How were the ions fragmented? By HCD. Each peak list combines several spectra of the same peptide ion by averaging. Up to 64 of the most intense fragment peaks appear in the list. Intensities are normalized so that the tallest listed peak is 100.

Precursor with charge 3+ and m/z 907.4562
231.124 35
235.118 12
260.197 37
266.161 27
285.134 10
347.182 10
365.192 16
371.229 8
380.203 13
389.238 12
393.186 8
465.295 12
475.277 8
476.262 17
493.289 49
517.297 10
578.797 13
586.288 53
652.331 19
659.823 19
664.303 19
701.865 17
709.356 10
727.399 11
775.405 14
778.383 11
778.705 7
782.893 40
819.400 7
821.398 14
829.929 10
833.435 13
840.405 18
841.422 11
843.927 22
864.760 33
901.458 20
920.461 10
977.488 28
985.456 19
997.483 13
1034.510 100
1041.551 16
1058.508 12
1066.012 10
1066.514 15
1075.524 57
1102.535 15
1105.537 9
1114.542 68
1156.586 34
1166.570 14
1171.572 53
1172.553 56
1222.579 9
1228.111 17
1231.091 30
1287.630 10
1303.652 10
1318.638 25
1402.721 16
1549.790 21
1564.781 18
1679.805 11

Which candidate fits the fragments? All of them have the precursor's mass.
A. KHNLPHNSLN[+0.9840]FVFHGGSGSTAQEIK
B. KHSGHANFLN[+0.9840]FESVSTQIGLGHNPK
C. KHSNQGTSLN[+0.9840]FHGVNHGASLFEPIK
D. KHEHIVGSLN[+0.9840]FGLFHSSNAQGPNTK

It is A, KHNLPHNSLN[+0.9840]FVFHGGSGSTAQEIK. b and y ions matched: 38 for A, 3 for B, 7 for C and 3 for D.

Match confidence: near certain
Ion assignments:
int(PH): 235.118
y2: 260.197
b2: 266.161
int(FH): 285.134
int(HNL): 365.192
y3-18: 371.229
b3: 380.203
y3: 389.238
a4: 465.295
b4-18: 475.277
b4-17: 476.262
b4: 493.289
y4: 517.297
b10^2: 578.797
y12^2: 586.288
b11^2: 652.331
y13^2: 659.823
int(PHNSLN[+0.9840]): 664.303
b12^2: 701.865
y14^2: 709.356
b6: 727.399
b13^2: 775.405
y15^2: 782.893
y8: 833.435
y16^2: 840.405
b14^2: 843.927
y24^3: 864.760
p-18^3: 901.458
y9: 920.461
y10: 977.488
y19^2: 997.483
y11: 1034.510
b9: 1041.551
b20-17^2: 1058.508
y20^2: 1066.012
y20^2 isotope: 1066.514
b21^2: 1102.535
y21-18^2: 1105.537
y21^2: 1114.542
b10: 1156.586
b22^2: 1166.570
y12: 1171.572
b23-17^2: 1222.579
y23^2: 1228.111
b23^2: 1231.091
b24^2: 1287.630
b11: 1303.652
y13: 1318.638
b12: 1402.721
b13: 1549.790
y15: 1564.781
y16: 1679.805